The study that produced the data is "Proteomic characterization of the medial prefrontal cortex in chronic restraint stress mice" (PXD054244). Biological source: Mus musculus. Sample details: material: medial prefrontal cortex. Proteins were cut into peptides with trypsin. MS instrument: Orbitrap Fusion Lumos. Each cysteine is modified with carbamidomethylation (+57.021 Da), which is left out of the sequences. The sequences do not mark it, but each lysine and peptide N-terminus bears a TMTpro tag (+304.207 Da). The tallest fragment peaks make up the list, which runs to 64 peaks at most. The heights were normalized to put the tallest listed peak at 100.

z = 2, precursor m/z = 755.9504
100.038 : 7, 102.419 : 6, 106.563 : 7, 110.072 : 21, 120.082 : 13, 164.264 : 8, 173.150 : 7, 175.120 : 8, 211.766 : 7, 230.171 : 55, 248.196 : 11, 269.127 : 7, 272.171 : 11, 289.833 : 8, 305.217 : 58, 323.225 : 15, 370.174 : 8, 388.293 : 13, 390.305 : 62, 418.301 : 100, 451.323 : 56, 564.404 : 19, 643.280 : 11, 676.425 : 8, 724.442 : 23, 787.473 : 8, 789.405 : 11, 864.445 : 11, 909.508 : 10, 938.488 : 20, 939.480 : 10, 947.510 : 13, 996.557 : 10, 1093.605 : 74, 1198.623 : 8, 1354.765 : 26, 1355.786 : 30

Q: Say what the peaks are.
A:
ion	m/z
b1	418.301
y7	1093.605
a1	390.305
cleaved tag	305.217
y1	451.323
y3	724.442
y2	564.404
b6	947.510
y6	996.557
y5	909.508
b5	787.473
internal PSGQ	370.174

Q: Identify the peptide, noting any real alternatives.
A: LPSGQCLK (prob. 99%)

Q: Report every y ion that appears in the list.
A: y1, y2, y3, y5, y6 and y7.